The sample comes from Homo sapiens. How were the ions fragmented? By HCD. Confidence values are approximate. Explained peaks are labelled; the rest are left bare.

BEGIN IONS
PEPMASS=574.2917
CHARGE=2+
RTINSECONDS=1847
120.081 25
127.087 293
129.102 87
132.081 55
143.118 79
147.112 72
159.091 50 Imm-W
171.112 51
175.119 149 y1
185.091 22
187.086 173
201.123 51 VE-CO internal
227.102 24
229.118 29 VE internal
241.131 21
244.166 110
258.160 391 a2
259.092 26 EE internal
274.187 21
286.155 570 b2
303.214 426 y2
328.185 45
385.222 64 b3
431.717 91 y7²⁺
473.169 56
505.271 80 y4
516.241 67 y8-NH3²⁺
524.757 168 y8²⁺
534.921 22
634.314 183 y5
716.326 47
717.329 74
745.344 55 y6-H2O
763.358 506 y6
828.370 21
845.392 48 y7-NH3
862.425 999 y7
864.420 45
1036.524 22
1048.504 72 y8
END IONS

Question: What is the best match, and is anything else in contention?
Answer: VWVEESDKR (0.99)